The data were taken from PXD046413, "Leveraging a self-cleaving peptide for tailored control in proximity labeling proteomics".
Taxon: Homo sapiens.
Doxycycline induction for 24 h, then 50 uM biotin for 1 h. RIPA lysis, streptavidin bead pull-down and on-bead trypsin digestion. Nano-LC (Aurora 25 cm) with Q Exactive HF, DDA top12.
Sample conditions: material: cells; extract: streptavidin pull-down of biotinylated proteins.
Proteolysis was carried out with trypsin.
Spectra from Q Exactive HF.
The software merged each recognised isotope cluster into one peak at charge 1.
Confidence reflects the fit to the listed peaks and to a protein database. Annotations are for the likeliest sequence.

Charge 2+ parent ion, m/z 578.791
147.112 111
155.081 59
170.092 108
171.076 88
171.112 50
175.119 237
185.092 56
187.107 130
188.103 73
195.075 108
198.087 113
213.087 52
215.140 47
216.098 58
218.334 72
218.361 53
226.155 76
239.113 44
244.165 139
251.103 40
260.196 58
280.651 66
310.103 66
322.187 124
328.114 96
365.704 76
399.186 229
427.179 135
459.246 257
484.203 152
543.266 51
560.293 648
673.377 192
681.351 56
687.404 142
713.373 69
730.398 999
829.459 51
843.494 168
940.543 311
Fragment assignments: 175.119 [y1], 322.187 [y2], 459.246 [y3], 560.293 [y4], 673.377 [y5], 730.398 [y6], 365.704 [y6++], 829.459 [y7], 213.087 [b2], 328.114 [b3], 427.179 [b4], 484.203 [b5], 543.266 [y4-NH3], 713.373 [y6-NH3], 195.075 [b2-H2O], 310.103 [b3-H2O], 185.092 [a2], 399.186 [a4], 171.112 [int. GI], 215.140 [int. IT], 239.113 [int. TH]
Plausible peptides:
  [Gln->pyro-Glu]-QTDVGITHFR (99%)
Modifications: cyclisation to pyroglutamate on the N-terminus | Cleavages seen: 8 of 9 | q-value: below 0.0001 | Organism: Homo sapiens | Residues the ladder does not order: Q1-T2